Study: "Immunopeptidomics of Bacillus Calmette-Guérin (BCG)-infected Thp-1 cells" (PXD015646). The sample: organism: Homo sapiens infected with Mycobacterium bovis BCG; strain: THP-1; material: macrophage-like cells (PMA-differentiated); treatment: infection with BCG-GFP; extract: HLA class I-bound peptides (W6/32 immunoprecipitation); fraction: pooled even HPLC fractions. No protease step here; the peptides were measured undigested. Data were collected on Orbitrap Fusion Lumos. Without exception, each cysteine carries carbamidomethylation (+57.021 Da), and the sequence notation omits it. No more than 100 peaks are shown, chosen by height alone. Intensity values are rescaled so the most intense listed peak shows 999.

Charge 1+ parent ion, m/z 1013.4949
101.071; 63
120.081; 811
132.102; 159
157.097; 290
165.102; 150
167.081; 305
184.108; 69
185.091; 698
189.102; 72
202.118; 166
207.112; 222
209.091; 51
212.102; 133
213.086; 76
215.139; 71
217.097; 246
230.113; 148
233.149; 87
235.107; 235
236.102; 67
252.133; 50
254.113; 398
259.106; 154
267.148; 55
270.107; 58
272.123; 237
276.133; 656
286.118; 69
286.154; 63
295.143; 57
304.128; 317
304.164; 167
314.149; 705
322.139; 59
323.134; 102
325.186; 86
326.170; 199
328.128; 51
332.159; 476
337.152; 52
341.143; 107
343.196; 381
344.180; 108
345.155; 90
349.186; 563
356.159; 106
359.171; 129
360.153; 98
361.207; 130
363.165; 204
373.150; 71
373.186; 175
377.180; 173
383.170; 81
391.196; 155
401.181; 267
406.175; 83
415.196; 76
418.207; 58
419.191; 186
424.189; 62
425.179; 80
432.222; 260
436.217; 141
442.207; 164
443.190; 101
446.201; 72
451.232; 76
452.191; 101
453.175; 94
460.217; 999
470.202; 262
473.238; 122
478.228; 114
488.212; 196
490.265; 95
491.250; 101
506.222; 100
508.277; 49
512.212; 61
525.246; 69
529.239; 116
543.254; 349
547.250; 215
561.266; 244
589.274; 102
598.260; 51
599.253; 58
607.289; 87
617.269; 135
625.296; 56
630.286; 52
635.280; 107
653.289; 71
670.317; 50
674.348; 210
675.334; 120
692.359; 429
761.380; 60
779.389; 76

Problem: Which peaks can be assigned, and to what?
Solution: Imm-Q at 101.071, Imm-F at 120.081, y1 at 132.102, a2 at 207.112, y2-H2O at 215.139, y2 at 233.149, b2 at 235.107, int(SSP-H2O) at 254.113, int(SSP) at 272.123, int(PSF-H2O) at 314.149, b3 at 322.139, int(PSF) at 332.159, y3-H2O at 343.196, int(SFQ-H2O) at 345.155, int(FQT-H2O) at 359.171, y3 at 361.207, int(SFQ) at 363.165, int(FQT) at 377.180, a4 at 391.196, b4-H2O at 401.181, b4 at 419.191, int(PSFQ) at 460.217, a5 at 478.228, b5-H2O at 488.212, y4-H2O at 490.265, y4-NH3 at 491.250, b5 at 506.222, y4 at 508.277, int(PSFQT) at 561.266, a6 at 625.296, b6-H2O at 635.280, b6 at 653.289, y6-H2O at 674.348, y6-NH3 at 675.334, y6 at 692.359, y7-H2O at 761.380, y7 at 779.389

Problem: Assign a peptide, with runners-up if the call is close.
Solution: FSSPSFQTL, 0.99